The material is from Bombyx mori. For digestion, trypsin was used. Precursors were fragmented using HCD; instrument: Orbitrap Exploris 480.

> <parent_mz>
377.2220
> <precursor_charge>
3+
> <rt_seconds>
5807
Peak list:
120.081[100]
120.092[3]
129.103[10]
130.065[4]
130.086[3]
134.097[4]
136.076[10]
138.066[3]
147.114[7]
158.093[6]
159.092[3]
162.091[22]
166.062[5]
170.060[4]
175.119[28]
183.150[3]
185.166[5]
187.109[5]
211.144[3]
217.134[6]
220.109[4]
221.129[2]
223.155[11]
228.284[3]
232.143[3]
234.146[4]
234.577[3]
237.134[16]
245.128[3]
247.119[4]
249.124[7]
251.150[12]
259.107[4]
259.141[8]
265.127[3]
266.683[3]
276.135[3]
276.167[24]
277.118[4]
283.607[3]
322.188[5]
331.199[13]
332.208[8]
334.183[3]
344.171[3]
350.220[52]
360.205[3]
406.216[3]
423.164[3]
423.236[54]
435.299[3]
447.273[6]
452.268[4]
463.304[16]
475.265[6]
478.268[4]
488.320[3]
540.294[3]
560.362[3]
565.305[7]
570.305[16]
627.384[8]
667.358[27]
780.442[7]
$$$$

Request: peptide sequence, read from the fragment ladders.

For precursor m/z 377.2220 and charge 3+: neutral mass 1128.644 Da.

y ions: C-terminus first, starting mass water plus a proton (19.018):
y1 175.119: +156.101 = R
y2 276.167: +101.048 = T
y3 423.236: +147.069 = F
y4 570.305: +147.069 = F
y5 667.358: +97.053 = P
y6 780.442: +113.084 = L/I
Gap between the last y ion and the whole peptide (MH+): 349.21 = residues left unassigned

b series (read from the N-terminus; start 1.007, a proton):
b 350.220: +349.213 = residues left unassigned
b 463.304: +113.084 = L/I
b 560.362: +97.058 = P

Result: [349.213 Da]LPFFTR, incomplete where a mass is shown. Leu and Ile weigh the same, so both are written L.

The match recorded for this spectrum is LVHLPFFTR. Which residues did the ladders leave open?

Gap 349.213 -> LVH (349.211)
The peptide's calculated mass is 1128.644 Da.

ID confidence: very strong
Peak assignments: {"imm F": 120.081, "y1-NH3": 158.093, "y1": 175.119, "int. LP-CO": 183.150, "a2": 185.166, "int. LP": 211.144, "int. PF-CO": 217.134, "int. FT-CO": 221.129, "int. HL-CO": 223.155, "int. VH": 237.134, "int. PF": 245.128, "int. FT": 249.124, "int. HL": 251.150, "y2-NH3": 259.141, "y2": 276.167, "b3-H2O": 332.208, "y5²⁺": 334.183, "b3": 350.220, "y3": 423.236, "int. VHLP": 447.273, "b4": 463.304, "b5": 560.362, "y4": 570.305, "y5": 667.358, "y6": 780.442}